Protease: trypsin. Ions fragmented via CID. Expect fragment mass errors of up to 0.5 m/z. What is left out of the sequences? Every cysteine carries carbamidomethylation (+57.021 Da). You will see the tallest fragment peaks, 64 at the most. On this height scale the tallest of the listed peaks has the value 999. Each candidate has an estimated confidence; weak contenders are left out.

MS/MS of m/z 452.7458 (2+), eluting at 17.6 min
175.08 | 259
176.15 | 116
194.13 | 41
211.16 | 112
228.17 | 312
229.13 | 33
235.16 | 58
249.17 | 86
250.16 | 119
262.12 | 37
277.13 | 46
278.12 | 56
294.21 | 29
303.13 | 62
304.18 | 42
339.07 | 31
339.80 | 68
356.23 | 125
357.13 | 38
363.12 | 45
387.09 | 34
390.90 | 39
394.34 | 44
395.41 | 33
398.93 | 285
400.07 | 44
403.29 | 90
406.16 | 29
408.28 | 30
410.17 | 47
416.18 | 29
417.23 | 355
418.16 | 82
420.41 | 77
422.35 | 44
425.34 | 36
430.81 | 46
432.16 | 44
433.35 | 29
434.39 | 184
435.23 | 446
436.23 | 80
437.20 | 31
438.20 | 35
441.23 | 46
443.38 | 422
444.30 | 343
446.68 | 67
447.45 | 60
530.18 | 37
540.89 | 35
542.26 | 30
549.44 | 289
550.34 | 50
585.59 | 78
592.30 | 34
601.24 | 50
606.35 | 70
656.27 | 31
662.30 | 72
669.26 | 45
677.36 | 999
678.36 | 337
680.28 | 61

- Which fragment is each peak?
  175.08 = y1 | 262.12 = y2 | 549.44 = y5 | 677.36 = y6 | 403.29 = y7²⁺ | 228.17 = b2 | 356.23 = b3 | 542.26 = b5 | 211.16 = b2-NH3 | 443.38 = prec-H2O²⁺ | 357.13 = b3+i | 550.34 = y5+i | 678.36 = y6+i

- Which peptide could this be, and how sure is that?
  VQQVSTSR
Est. probability: 0.99